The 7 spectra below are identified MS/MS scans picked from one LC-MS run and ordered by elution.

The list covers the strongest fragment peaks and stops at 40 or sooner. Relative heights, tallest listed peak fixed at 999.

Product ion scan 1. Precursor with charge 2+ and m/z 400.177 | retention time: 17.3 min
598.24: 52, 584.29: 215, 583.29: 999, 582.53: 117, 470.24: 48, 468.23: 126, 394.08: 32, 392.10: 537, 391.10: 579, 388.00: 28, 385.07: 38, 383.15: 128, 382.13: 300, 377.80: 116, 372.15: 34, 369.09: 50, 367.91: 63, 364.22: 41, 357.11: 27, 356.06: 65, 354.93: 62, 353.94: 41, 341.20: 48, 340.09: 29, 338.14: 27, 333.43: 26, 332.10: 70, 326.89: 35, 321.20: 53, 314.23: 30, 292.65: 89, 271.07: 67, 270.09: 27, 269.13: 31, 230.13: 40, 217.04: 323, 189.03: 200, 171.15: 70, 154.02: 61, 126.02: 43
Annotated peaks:
y3 +SSK 321.20
y4 +F 468.23
y5 +N[+0.9840] 583.29
b2 +SE 217.04
b3 +N[+0.9840] 332.10
a2 189.03
p-H2O++ 391.10
y5 M+1 584.29
Peptide: SEN[+0.9840]FSSK [very likely]
Intensity explained: 52% | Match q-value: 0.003

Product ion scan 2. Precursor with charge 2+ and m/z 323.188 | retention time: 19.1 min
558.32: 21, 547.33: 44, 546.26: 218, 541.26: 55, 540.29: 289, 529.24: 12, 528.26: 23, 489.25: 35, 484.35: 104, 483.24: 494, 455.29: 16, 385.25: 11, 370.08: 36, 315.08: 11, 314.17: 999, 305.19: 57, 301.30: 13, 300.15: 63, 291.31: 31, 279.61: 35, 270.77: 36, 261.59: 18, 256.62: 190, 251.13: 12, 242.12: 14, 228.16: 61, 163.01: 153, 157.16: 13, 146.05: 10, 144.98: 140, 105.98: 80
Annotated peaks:
y1 +S 105.98
y2 +G 163.01
y5 +RGI 489.25
y6 +G 546.26
b4 370.08
b5 +I 483.24
b6 +G 540.29
y2-H2O 144.98
y6-H2O 528.26
p-H2O++ 314.17
b5 M+1 484.35
b6 M+1 541.26
y6 M+1 547.33
Peptide: VGRGIGS [near certain]
Intensity explained: 81% | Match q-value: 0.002 | Peptide ends: one end was not made by the enzyme

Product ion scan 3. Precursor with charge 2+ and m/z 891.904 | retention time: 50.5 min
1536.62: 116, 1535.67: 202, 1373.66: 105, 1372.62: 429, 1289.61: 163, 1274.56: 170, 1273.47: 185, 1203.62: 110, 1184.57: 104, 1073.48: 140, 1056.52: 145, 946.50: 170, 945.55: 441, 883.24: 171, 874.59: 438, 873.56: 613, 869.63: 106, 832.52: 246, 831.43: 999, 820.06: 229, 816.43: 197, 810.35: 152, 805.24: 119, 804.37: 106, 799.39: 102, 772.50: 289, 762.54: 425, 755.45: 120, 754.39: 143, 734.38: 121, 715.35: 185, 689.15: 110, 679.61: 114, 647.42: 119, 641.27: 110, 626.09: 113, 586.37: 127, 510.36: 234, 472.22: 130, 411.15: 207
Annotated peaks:
y3 +YTK 411.15
y4 +V 510.36
y5 +H 647.42
y6 +S 734.38
y7 +P 831.43
y8 +N 945.55
y9 +Q 1073.48
y11 +SE 1289.61
y12++ +S 689.15
y13++ +F 762.54
y14++ +D 820.06
b12 1273.47
b13 +V 1372.62
b14 +Y 1535.67
y9-NH3 1056.52
y10-H2O 1184.57
y7 M+1 832.52
y8 M+1 946.50
b12 M+1 1274.56
b13 M+1 1373.66
b14 M+1 1536.62
Peptide: GSDFSSEQNPSHVYTK [near certain]
Intensity explained: 59% | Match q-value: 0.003 | Peptide ends: one end was not made by the enzyme

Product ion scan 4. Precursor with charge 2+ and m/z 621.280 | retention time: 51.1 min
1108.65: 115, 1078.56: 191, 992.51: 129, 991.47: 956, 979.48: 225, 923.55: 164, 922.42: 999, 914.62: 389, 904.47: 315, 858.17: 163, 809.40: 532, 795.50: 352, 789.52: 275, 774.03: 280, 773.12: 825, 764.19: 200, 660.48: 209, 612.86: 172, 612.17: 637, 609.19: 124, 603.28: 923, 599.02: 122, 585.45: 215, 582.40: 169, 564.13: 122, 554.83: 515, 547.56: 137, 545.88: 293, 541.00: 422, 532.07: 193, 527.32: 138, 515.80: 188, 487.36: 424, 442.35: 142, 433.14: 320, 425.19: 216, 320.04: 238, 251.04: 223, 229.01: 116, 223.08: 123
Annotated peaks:
y4 433.14
y5 +V 532.07
y6 +K 660.48
y7 +E 789.52
y8 +D 904.47
y9 +S 991.47
y10 +S 1078.56
b2 +YS 251.04
b5 +SDE 582.40
b7 +KV 809.40
b8 +L 922.42
b9 +G 979.48
b10 +E 1108.65
b10++ 554.83
b5-H2O 564.13
a2 223.08
a4 425.19
y3 or b3-H2O 320.04
p-H2O++ 612.17
b8 M+1 923.55
y9 M+1 992.51
Peptide: YSSDEKVLGED [near certain]
Intensity explained: 55% | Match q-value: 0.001 | Peptide ends: one end was not made by the enzyme

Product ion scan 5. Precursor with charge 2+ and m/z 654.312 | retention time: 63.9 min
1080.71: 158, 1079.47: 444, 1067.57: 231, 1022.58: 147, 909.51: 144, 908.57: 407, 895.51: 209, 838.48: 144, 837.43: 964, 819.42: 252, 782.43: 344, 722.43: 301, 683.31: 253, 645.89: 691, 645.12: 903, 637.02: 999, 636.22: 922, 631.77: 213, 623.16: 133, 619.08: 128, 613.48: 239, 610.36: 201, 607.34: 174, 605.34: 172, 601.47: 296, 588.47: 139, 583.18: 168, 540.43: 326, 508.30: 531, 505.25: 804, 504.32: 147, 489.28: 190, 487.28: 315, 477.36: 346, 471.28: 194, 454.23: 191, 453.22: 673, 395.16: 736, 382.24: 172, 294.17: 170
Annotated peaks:
y2 +M[+15.9949]K 294.17
y3 +T 395.16
y4 +L 508.30
y5 +V 607.34
y6 +D 722.43
y7 +D 837.43
y8 +A 908.57
y9 +N 1022.58
y10 +G 1079.47
y10++ 540.43
b5 471.28
y7-H2O 819.42
b4-H2O 382.24
b5-H2O 453.22
b7-H2O 683.31
b9-H2O 895.51
p-H2O++ 645.12
y7 M+1 838.48
y8 M+1 909.51
Peptide: EVGNADDVLTM[+15.9949]K [near certain]
Intensity explained: 50% | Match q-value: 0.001 | Peptide ends: one end was not made by the enzyme

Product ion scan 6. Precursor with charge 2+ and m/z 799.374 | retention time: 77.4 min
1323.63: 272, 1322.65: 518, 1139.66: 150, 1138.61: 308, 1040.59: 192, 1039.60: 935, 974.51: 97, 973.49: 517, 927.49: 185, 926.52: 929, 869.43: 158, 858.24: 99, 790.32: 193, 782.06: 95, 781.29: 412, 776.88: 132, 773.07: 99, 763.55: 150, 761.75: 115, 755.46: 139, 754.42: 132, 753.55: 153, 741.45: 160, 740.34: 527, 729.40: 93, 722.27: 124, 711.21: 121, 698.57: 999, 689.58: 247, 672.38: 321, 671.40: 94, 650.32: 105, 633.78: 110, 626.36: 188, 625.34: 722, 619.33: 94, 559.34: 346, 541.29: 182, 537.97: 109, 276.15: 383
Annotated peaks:
y2 +TR 276.15
y5 +FSD 625.34
y6 +D 740.34
y7 +E 869.43
y8 +G 926.52
y9 +L 1039.60
y10 +V 1138.61
y11++ +K 633.78
y12++ +E 698.57
b5 559.34
b6 +L 672.38
b7 +G 729.40
b9 +ED 973.49
b12 +FSD 1322.65
y12-H2O++ 689.58
b5-H2O 541.29
p-H2O++ 790.32
y5 M+1 626.36
y6 M+1 741.45
y8 M+1 927.49
b9 M+1 974.51
y9 M+1 1040.59
y10 M+1 1139.66
b12 M+1 1323.63
Peptide: SDEKVLGEDFSDTR [near certain]
Intensity explained: 80% | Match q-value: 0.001 | Peptide ends: one end was not made by the enzyme

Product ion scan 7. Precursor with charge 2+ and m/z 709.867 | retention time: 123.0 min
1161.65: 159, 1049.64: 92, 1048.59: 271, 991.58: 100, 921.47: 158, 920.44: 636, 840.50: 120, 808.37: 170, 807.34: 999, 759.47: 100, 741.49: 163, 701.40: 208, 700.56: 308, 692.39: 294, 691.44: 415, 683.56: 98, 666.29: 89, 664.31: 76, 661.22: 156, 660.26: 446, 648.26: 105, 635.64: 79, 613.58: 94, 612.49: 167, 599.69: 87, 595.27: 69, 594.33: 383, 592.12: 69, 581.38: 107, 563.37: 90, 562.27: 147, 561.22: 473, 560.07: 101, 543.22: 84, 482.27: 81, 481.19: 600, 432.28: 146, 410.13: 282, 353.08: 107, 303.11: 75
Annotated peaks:
y2 +QR 303.11
y3 +E 432.28
y4 +E 561.22
y5 +V 660.26
y6 +F 807.34
y7 +L 920.44
y8 +A 991.58
y9 +G 1048.59
y10 +L 1161.65
y10++ 581.38
b6 612.49
b7 +F 759.47
y4-H2O 543.22
b3-H2O 353.08
b4-H2O 410.13
b5-H2O 481.19
b6-H2O 594.33
b7-H2O 741.49
b8-H2O 840.50
p-H2O++ 700.56
y4 M+1 562.27
y5 M+1 661.22
y6 M+1 808.37
y7 M+1 921.47
y9 M+1 1049.64
Peptide: EQLGALFVEEQR [near certain]
Intensity explained: 77% | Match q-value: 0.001 | Peptide ends: one end was not made by the enzyme

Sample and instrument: Conditions of this sample: organism: Bacillus subtilis; strain: 168 trp+; material: cells; extract: Arg-C digest; method: LTQ Orbitrap Elite, CID. Which fragmentation method? CID. Fragment tolerance: 0.5 m/z.